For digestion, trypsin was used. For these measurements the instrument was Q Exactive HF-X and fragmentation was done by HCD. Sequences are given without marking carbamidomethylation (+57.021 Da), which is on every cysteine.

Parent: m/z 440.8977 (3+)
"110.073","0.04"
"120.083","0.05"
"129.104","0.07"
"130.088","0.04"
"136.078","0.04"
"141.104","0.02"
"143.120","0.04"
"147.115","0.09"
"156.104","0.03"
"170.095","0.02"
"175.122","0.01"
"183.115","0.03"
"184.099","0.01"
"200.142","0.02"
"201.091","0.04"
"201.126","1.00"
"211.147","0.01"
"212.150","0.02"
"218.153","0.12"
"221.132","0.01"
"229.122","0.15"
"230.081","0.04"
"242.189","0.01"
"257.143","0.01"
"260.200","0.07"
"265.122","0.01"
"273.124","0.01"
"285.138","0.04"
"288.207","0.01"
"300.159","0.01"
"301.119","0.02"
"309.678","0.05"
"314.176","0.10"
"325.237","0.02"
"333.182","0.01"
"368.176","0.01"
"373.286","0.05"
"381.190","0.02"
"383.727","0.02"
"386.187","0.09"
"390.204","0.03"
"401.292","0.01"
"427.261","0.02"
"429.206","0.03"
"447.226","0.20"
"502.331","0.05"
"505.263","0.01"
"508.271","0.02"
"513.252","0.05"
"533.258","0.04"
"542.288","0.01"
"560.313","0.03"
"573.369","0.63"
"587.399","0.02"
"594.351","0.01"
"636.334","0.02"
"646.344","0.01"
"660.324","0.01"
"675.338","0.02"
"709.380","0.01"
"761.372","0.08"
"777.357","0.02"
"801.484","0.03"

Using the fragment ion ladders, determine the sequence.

The 3+ precursor at m/z 440.8977 corresponds to a neutral mass of 1319.671 Da.

y-ion ladder, read starting at the C-terminus, from H2O plus a proton (19.018):
y1 147.115: +128.097 = K
y2 218.153: +71.038 = A
y3 333.182: +115.029 = D
y4 390.204: +57.022 = G
y5 447.226: +57.022 = G
y6 560.313: +113.087 = L/I
y7 675.338: +115.025 = D
Gap between the last y ion and the whole peptide (MH+): 645.34 = unidentified residues

We read the b series from the N-terminus, starting from a proton (1.007):
b 386.187: +385.180 = unidentified residues
b 533.258: +147.071 = F
b 646.344: +113.086 = L/I
b 761.372: +115.028 = D

Result: {385.180}FLDLGGDAK, incomplete where a mass is shown. Leu and Ile weigh the same, so both are written L.

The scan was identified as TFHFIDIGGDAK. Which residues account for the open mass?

385.180 = TFH (calculated 385.175)
The peptide's calculated mass is 1319.651 Da.

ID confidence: confident
Peak labels:
* 110.073 = imm(H)
* 120.083 = imm(F)
* 129.104 = y1-H2O
* 130.088 = y1-NH3
* 147.115 = y1
* 200.142 = y2-H2O
* 201.126 = y2-NH3
* 218.153 = y2
* 221.132 = a2
* 229.122 = int ID
* 230.081 = int GGD
* 257.143 = int FH-CO
* 285.138 = int FH
* 301.119 = int GGDA
* 333.182 = y3
* 368.176 = b3-H2O
* 381.190 = b6++
* 386.187 = b3
* 390.204 = y4
* 447.226 = y5
* 505.263 = a4
* 513.252 = int HFID
* 533.258 = b4
* 560.313 = y6
* 646.344 = b5
* 675.338 = y7
* 761.372 = b6